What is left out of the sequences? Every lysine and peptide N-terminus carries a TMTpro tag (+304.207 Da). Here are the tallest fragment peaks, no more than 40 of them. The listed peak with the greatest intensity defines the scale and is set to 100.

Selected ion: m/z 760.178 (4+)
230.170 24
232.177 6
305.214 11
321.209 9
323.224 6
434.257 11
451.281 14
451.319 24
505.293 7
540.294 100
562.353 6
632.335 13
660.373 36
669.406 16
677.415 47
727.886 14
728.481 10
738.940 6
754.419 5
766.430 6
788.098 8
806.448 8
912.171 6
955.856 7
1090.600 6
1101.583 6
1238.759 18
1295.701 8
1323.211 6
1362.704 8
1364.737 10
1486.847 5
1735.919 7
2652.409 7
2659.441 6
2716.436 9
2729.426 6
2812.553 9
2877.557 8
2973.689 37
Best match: EAM[+15.9949]KQTIEEDKEPEK [90%]
Mods: oxidation on M3; Chemical formula: C107[13C]28H225N23[15N]8O43S; Share of listed intensity explained: 22%; Bonds covered: 5 of 14; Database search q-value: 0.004; From protein: Protein PALS1 (Pals1, Q9JLB2); Protein positions: 417-431; Species: Mus musculus
Marked peaks: 305.214 whole tag; 434.257 b1; 451.319 y1; 505.293 b2; 562.353 y2-H2O; 677.415 y3; 1238.759 y5

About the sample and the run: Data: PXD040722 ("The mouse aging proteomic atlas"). Organism of origin: Mus musculus. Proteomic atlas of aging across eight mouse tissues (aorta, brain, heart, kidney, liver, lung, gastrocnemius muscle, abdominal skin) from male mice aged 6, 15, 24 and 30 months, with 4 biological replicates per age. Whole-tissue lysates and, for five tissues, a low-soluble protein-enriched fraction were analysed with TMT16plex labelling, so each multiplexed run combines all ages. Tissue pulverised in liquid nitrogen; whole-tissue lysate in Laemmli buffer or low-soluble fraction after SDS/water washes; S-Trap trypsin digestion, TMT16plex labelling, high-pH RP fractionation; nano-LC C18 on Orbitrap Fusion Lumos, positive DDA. Sample conditions: strain: C57BL/6J; genotype: wild type; mixed in run: ages 6, 15, 24 and 30 months. Digested with trypsin. The mass spectrometer used for acquisition was Orbitrap Fusion Lumos.